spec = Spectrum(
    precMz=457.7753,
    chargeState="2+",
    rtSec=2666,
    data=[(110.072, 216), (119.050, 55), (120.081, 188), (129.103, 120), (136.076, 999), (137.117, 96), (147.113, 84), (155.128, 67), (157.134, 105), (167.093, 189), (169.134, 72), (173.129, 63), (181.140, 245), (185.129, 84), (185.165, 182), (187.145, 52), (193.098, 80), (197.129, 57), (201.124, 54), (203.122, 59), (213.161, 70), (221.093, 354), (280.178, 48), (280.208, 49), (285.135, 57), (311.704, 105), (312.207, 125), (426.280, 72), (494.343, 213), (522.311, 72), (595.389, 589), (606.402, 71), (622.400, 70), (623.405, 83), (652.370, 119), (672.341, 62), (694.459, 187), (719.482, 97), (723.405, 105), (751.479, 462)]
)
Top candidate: YGVTTIVR(+6.02)
Assignment confidence: 0.50
Other candidates: YGVTTLVR(+6.02) (0.50)
Mass alone cannot separate the I and L versions.
Fragment assignments (best match): Imm-Y (136.076) | y5 (595.389) | y7 (751.479) | b2 (221.093) | y1 (181.140) | y4 (494.343) | y6 (694.459) | internal IV-CO (185.165) | a2 (193.098) | internal IV (213.161) | internal VT-CO (173.129) | internal VT (201.124) | y2 (280.208)

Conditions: The biological source of the sample is Homo sapiens. Conditions of this sample: strain: SNU-16; material: cells; health: stomach cancer; fraction: fraction 6. Proteolytic enzyme: trypsin. Instrument: Q Exactive, HCD.